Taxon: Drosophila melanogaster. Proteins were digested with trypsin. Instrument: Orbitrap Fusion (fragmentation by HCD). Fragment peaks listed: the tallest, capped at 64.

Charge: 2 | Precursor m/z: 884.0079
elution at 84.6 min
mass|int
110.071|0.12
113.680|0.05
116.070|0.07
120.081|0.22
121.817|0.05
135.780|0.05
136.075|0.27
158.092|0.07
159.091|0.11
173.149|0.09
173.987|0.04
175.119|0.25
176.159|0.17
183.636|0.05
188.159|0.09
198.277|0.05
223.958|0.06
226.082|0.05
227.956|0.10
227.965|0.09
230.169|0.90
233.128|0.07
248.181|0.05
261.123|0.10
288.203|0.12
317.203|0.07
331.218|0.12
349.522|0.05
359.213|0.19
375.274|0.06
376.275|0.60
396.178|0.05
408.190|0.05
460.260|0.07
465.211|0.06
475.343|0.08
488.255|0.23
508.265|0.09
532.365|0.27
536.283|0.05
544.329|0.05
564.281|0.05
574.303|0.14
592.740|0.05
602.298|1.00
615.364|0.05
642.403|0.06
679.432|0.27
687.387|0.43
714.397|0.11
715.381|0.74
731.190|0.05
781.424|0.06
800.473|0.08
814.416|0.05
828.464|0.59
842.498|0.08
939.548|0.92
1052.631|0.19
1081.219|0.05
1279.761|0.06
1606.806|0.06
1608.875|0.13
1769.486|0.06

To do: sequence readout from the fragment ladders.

The precursor ion (m/z 884.0079, charge 2+) has a neutral mass of 1766.001 Da.

The y series is read from the C-terminus and starts from water plus a proton (19.018):
y1 376.275: +357.257 = K(+229.16)
y2 475.343: +99.068 = V
y3 532.365: +57.022 = G
y4 679.432: +147.067 = F
y5 842.498: +163.066 = Y
y6 939.548: +97.050 = P
y7 1052.631: +113.083 = L/I
y9 1279.761: +227.130 = a mass that would fit A + R, or L/I + N, or Q + V
Taking the last y ion from MH+ leaves 487.25 = a gap consistent with E + E, after taking off the terminal +229.16

b ladder from the N-terminus, baseline proton = 1.007:
b1 359.213: +358.206 = E with the terminal +229.16
b2 488.255: +129.042 = E
b3 602.298: +114.043 = N
b4 715.381: +113.083 = L/I
b5 828.464: +113.083 = L/I

The matched sequence, (tmt)-EENILPYFGVK(tmt), has a theoretical mass of 1766.002 Da. The masses do not tell L from I, so that choice is not read from the ladders.

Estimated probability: 0.99
Ion assignments:
y1: 376.275
y2: 475.343
y3: 532.365
y4: 679.432
y5: 842.498
y6: 939.548
y7: 1052.631
y9: 1279.761
b1: 359.213
b2: 488.255
b3: 602.298
b4: 715.381
b5: 828.464
a1: 331.218
a2: 460.260
a3: 574.303
a4: 687.387
a5: 800.473
PY-CO internal: 233.128
PY internal: 261.123
PYF internal: 408.190
PYFG internal: 465.211
PYFGV internal: 564.281
Imm-F: 120.081
Imm-Y: 136.075
tag ion: 230.169